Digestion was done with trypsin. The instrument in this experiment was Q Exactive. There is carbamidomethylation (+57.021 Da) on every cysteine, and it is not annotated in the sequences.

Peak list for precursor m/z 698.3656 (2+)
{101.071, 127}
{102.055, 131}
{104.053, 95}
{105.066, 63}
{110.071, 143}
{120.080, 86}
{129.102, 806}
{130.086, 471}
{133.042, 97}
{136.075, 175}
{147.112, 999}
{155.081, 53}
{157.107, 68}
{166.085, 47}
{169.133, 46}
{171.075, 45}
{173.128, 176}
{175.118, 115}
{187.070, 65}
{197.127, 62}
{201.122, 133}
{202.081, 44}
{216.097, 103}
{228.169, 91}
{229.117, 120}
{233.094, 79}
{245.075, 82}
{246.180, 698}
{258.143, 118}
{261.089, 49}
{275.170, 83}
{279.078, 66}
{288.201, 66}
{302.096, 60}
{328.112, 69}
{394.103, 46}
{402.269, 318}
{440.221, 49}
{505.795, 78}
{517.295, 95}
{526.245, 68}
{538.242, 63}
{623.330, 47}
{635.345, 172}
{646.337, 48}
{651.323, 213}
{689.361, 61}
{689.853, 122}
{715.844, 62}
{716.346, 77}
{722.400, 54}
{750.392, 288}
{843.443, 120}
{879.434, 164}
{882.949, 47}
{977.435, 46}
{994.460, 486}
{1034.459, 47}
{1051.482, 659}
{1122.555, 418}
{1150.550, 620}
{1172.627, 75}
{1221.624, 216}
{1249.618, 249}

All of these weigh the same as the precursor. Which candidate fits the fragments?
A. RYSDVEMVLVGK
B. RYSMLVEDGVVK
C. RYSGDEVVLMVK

Answer: B
Matched b and y ions stand at 2 for A, 15 for B and 4 for C.

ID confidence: 99%
Annotated peaks:
* 147.112 = y1
* 246.180 = y2
* 402.269 = y4
* 517.295 = y5
* 646.337 = y6
* 538.242 = b4
* 651.323 = b5
* 750.392 = b6
* 879.434 = b7
* 440.221 = b7++
* 994.460 = b8
* 1051.482 = b9
* 526.245 = b9++
* 1150.550 = b10
* 1249.618 = b11
* 129.102 = y1-H2O
* 130.086 = y1-NH3
* 228.169 = y2-H2O
* 977.435 = b8-NH3
* 1034.459 = b9-NH3
* 623.330 = a5
* 722.400 = a6
* 1122.555 = a10
* 1221.624 = a11
* 689.361 = precursor-H2O++
* 689.853 = precursor-NH3++
* 201.122 = VE-CO internal
* 229.117 = VE internal
* 245.075 = ED internal
* 302.096 = EDG internal
* 102.055 = imm E
* 104.053 = imm M
* 136.075 = imm Y